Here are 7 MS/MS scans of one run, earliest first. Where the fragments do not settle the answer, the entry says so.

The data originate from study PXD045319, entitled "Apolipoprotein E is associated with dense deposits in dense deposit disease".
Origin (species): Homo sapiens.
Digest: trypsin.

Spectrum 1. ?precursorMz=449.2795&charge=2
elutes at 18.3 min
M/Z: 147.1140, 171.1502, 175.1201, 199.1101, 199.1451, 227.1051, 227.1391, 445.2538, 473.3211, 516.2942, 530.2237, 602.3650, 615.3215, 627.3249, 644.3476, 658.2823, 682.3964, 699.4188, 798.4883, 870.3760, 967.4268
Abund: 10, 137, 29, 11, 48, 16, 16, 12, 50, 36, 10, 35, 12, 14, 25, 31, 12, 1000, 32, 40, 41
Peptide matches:
#1 VVPEGVK[+14.0157]R (confidence 0.85)
Elemental formula: C40H72N12O11
Bond coverage: 5 of 7
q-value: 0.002
Peak labels: y1 (175.12), y4 (473.32), y5 (602.37), y6 (699.42), y7 (798.49), b2 (199.15), y6-17 (682.40), a2 (171.15), internal PE-28 (199.11), internal PE (227.11)

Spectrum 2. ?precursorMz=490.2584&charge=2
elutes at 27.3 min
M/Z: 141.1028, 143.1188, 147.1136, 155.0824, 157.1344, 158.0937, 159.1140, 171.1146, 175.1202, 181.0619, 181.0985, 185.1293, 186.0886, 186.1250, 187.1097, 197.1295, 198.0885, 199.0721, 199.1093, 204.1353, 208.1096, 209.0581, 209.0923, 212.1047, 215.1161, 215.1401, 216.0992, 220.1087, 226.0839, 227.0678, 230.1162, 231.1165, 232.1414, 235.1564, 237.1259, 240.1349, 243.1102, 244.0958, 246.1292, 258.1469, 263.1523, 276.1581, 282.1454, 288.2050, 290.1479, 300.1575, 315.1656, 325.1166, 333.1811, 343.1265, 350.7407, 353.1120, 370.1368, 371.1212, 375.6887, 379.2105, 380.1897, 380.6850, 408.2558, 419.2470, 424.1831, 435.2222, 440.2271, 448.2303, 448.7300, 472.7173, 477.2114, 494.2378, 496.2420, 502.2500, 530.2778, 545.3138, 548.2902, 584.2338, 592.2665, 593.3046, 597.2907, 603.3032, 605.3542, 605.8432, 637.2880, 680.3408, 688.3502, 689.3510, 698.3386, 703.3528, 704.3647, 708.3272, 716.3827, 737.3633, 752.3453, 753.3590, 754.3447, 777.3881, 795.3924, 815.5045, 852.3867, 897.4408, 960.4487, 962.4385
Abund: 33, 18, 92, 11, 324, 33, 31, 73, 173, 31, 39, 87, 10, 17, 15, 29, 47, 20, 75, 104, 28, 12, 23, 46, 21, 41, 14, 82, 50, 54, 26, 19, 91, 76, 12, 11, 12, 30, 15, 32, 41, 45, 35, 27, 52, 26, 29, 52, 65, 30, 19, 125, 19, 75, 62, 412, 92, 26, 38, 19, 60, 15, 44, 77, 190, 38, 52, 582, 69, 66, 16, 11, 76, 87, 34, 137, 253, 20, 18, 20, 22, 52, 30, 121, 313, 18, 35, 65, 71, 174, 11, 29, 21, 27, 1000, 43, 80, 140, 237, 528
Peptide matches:
#1 ALPTTYEK[+57.0215] (confidence 0.60)
#2 ALPTTYE[+57.0215]K (confidence 0.15)
Positional isomers that this scan does not fully resolve.
Peak labels for the first candidate: y1 (204.14), y2 (333.18), y3 (496.24), y4 (597.29), y5 (698.34), y6 (795.39), b2 (185.13), y1-18 (186.13), y1-17 (187.11), y2-18 (315.17), y6-18 (777.39), a2 (157.13), internal PTT-18 (282.15), internal PTT (300.16), internal PTTYE (592.27)

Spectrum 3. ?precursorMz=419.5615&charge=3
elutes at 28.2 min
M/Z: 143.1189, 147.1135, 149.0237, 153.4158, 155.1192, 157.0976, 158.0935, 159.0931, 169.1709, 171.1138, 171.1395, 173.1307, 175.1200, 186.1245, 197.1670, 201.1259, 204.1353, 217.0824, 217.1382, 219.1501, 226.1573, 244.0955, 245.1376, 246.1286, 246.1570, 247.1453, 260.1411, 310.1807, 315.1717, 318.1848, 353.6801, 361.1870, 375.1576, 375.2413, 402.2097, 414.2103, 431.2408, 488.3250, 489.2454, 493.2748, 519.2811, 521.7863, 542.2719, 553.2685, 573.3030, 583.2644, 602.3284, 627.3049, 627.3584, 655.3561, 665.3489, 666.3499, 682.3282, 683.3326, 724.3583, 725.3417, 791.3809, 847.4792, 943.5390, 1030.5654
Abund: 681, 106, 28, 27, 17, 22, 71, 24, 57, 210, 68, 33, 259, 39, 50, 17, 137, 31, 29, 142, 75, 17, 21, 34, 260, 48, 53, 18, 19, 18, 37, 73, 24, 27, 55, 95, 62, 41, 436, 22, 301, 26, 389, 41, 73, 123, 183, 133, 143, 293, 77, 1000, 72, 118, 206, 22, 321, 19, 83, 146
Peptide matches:
#1 [+57.0215]-RAEQLLQDAR (confidence 0.60)
#2 RAE[+57.0215]QLLQDAR (confidence 0.05)
Positional isomers that this scan does not fully resolve.
Peak labels for the first candidate: y1 (175.12), y2 (246.16), y3 (361.19), y4 (489.25), y5 (602.33), b3 (414.21), b4 (542.27), b5 (655.36), y1-17 (158.09), a5 (627.36)

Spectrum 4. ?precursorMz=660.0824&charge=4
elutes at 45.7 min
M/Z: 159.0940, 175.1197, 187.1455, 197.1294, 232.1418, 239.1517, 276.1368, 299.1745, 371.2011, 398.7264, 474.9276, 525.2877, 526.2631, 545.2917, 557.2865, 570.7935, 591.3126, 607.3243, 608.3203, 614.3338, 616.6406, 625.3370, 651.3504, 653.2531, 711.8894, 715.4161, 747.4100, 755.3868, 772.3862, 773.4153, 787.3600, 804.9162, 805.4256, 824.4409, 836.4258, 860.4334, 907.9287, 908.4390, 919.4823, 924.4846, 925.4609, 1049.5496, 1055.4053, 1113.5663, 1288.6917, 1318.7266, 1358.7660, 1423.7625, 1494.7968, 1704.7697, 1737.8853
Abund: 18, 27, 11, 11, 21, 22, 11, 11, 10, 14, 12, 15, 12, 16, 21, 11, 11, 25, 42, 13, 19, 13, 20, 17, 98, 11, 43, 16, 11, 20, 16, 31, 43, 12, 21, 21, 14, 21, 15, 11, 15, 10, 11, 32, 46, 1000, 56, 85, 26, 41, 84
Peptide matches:
#1 QKPDGVFQEDAPVIH[+57.0215]QEM[+15.9949]IGGLR (confidence 0.40)
Peak labels: y1 (175.12), y8 (919.48), y9 (1113.57), y9^2 (557.29), y12^2 (711.89), y12^3 (474.93), y13^2 (747.41), y14^2 (804.92), y15 (1737.89), b5 (526.26), b6 (625.34), b7 (772.39), y7-18 (773.42), y9-64^2 (525.29), y12-64 (1358.77), y15-18^2 (860.43), y16-18^2 (924.48), b2-18 (239.15), b6-18 (607.32), b6-17 (608.32), b7-17 (755.39)

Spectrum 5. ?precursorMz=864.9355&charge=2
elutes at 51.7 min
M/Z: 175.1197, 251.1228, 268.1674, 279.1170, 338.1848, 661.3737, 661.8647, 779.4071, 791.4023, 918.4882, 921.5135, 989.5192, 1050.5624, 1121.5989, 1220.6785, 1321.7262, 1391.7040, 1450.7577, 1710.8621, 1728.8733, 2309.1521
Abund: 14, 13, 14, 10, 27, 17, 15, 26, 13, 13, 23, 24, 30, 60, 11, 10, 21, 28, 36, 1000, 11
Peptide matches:
#1 FMETVAEK[+14.0157]ALQEYR (confidence 0.90)
Elemental formula: C77H121N19O24S
Bond coverage: 10 of 13
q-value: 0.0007
Peak labels: y1 (175.12), y2 (338.18), y6 (779.41), y7 (921.51), y8 (1050.56), y9 (1121.60), y10 (1220.68), y11 (1321.73), y12 (1450.76), y13^2 (791.40), b2 (279.12), b12 (1391.70), a2 (251.12), p (1728.87)

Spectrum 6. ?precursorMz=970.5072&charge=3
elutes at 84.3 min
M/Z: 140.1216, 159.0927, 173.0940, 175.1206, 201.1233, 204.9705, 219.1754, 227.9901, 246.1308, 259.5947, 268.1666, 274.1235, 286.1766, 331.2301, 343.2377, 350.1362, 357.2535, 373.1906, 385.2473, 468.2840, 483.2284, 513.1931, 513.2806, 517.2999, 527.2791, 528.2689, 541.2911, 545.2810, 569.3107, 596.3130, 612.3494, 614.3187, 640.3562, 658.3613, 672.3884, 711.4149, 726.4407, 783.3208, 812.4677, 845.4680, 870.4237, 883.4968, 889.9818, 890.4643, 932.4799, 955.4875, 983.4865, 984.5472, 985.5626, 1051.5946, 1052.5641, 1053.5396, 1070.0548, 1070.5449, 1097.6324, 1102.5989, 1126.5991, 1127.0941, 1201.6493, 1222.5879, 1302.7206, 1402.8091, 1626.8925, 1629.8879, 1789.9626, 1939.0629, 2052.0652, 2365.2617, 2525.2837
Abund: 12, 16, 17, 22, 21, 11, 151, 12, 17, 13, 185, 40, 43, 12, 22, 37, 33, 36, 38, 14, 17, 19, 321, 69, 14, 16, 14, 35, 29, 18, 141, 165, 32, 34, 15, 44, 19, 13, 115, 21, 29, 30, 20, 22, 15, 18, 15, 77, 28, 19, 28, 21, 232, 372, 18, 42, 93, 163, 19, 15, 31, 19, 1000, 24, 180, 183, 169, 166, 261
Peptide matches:
#1 ATLVC[+57.0215]LISDFYPGAVTVAWK[+14.0157]ADSSPVK (confidence 0.80)
#2 ATLVC[+57.0215]LISDFYPGAVTVAWKAD[+14.0157]SSPVK (confidence 0.10)
Positional isomers that this scan does not fully resolve.
Peak labels for the first candidate: y3 (343.24), y5 (517.30), y8 (845.47), y10 (1102.60), y11 (1201.65), y12 (1302.72), y16 (1626.89), y17 (1789.96), y19 (2052.07), y20^2 (1070.05), y21^2 (1126.60), y22 (2365.26), y23 (2525.28), b2 (173.09), b3 (286.18), b4 (385.25), b5 (545.28), b6 (658.36), y6-18 (614.32), b3-18 (268.17), b5-18 (527.28), b6-18 (640.36), b9-18 (955.49), a4 (357.25), internal IS (201.12), internal C[+57.0215]L-28 (246.13), internal C[+57.0215]L (274.12), internal SDF (350.14), internal LVC[+57.0215] (373.19), imm(W) (159.09), y21^2 iso1 (1127.09)

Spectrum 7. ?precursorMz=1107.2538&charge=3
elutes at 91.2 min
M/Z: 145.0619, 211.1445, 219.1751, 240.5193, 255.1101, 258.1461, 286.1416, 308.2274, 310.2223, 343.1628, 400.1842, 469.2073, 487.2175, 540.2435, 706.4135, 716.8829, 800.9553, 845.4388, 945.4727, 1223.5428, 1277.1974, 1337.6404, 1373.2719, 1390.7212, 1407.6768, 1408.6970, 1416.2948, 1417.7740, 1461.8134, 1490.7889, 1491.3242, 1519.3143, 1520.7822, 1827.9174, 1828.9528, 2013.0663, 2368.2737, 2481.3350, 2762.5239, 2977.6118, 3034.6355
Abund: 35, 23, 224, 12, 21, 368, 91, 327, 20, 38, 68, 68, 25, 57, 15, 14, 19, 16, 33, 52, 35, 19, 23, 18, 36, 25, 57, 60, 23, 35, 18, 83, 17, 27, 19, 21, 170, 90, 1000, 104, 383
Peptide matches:
#1 [+57.0215]-DLGGSAPLAIGLSVALGHLLAIDYTGC[+57.0215]GINPAR (confidence 0.35)
Peak labels: y9 (945.47), y11 (1223.54), y13 (1407.68), y17 (1827.92), y23 (2368.27), y24 (2481.34), y27 (2762.52), y30 (2977.61), y31 (3034.64), b2 (286.14), b3 (343.16), b4 (400.18), b5 (487.22), b5-18 (469.21), b6-18 (540.24), a1 (145.06), a2 (258.15), internal PL (211.14)